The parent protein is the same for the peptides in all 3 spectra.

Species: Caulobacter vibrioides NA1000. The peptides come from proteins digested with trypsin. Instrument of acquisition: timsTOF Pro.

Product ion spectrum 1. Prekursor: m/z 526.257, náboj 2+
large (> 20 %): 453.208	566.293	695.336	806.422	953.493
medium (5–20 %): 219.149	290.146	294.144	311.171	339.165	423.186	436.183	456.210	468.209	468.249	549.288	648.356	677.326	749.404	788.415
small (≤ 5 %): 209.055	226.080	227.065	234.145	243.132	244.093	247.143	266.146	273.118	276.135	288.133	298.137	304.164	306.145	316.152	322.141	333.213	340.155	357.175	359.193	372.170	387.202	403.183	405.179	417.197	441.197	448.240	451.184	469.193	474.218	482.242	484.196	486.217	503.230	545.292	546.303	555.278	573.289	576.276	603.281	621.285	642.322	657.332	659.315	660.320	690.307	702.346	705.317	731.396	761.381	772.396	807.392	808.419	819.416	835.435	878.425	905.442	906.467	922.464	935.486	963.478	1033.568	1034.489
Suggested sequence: ENLEIYDR 99%
Ions assigned: 226.080 -> b2-H2O; 227.065 -> b2-NH3; 243.132 -> int. LE; 244.093 -> b2; 273.118 -> y2-NH3; 290.146 -> y2; 339.165 -> b3-H2O; 357.175 -> b3; 436.183 -> y3-NH3; 453.208 -> y3; 468.209 -> b4-H2O; 469.193 -> b4-NH3; 486.217 -> b4; 566.293 -> y4; 677.326 -> y5-H2O; 695.336 -> y5; 808.419 -> y6; 905.442 -> y7-NH3; 922.464 -> y7

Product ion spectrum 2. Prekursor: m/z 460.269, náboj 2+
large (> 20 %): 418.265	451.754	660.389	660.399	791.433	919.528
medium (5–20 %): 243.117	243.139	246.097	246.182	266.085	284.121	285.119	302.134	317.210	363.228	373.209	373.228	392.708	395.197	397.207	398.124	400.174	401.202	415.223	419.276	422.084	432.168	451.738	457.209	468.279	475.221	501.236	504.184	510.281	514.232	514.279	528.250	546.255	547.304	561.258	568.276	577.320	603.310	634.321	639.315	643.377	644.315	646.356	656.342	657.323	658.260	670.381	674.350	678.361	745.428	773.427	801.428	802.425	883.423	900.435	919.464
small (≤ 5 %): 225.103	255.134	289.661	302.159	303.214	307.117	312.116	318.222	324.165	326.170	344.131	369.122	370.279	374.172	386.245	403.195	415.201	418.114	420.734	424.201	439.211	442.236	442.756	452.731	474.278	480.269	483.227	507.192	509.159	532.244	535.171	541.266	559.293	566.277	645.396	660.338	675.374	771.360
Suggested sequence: KMIETAVK 99%
Ions assigned: 243.117 -> b2-NH3; 246.182 -> y2; 284.121 -> int. ETA-H2O; 302.134 -> int. ETA; 302.159 -> b5^2; 373.228 -> b3; 374.172 -> int. MIE; 401.202 -> int. ETAV; 418.265 -> y4; 451.754 -> precursor-NH3^2; 475.221 -> int. MIET; 547.304 -> y5; 603.310 -> b5; 643.377 -> y6-NH3; 646.356 -> a6; 656.342 -> b6-H2O; 657.323 -> b6-NH3; 660.389 -> y6; 674.350 -> b6; 745.428 -> a7; 773.427 -> b7; 791.433 -> y7; 919.528 -> precursor

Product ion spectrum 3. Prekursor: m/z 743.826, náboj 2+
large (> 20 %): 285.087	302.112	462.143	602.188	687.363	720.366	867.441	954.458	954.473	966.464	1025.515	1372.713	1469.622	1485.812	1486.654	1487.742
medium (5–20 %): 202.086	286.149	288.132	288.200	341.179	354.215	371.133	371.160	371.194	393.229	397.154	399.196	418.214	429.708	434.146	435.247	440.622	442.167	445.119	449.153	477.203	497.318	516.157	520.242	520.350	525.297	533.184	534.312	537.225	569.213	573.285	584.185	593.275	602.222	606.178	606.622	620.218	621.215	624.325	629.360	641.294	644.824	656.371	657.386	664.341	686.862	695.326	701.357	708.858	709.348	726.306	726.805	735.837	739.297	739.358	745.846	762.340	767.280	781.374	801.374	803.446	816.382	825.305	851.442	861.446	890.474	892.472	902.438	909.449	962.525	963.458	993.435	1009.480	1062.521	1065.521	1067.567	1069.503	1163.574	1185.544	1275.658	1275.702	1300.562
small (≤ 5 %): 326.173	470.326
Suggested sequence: WDC[+57.0215]ASFGEVM[+15.9949]LR 99%
Ions assigned: 288.200 -> y2; 302.112 -> b2; 418.214 -> y3-NH3; 434.146 -> a3; 435.247 -> y3; 462.143 -> b3; 533.184 -> b4; 534.312 -> y4; 593.275 -> y10^2; 620.218 -> b5; 656.371 -> y6-CH4SO; 720.366 -> y6; 767.280 -> b6; 803.446 -> y7-CH4SO; 867.441 -> y7; 890.474 -> y8-CH4SO; 954.473 -> y8; 1025.515 -> y9; 1185.544 -> y10; 1300.562 -> y11; 1486.654 -> precursor

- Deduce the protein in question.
  2-dehydro-3-deoxygluconokinase (CCNA_01563, A0A0H3C7R2).

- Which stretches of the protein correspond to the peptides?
  WDCASFGEVMLR (16-27), KMIETAVK (251-258), ENLEIYDR (298-305).

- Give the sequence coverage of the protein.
  A total of 28 of 368 residues (8%).